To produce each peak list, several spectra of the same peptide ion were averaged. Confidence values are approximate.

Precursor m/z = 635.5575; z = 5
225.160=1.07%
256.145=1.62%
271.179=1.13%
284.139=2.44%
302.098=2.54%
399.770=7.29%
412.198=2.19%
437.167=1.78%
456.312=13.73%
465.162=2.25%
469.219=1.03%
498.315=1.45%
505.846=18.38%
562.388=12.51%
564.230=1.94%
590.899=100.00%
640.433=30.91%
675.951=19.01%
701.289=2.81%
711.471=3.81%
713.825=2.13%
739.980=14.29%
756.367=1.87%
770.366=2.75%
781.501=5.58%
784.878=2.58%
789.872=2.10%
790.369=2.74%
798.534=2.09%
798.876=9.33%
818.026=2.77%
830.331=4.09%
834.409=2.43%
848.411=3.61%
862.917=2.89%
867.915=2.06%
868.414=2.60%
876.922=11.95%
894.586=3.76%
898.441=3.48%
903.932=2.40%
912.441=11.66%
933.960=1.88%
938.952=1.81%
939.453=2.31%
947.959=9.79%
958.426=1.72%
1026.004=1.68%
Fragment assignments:
ion	m/z
y11^2+	590.899
y12^2+	640.433
y13^2+	675.951
y9^2+	505.846
y15^2+	739.980
y8^2+	456.312
y10^2+	562.388
b16^2+	876.922
b17^2+	912.441
b18^2+	947.959
b14^2+	798.876
y7^2+	399.770
y7-NH3	781.501
b7	830.331
y14^2+	711.471
y8-NH3	894.586
b15^2+	848.411
b6	701.289
y17^2+	818.026
b13^2+	770.366
b14-NH3^2+	790.369
b16-NH3^2+	868.414
b3	302.098
internal-PW	284.139
b17-NH3^2+	903.932
b18-NH3^2+	939.453
b4	465.162
internal-PWQ	412.198
b12^2+	713.825
b14-H2O^2+	789.872
y7	798.534
b16-H2O^2+	867.915
b5	564.230
b18-H2O^2+	938.952
a4	437.167
b8	958.426
b20^2+	1026.004
internal-PW-CO	256.145
y4-NH3	498.315
internal-PWQG	469.219
Matches:
* ADDYVHEKPWQGIGVGAAVGLVLGLLLARR | 99%
From protein: Protein ElaB (elaB, P0AEH5); Residues the ladder does not order: A1-D3, P9-G12, G24-R30

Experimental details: Taxonomy: Escherichia coli. Precursor fragmentation: HCD.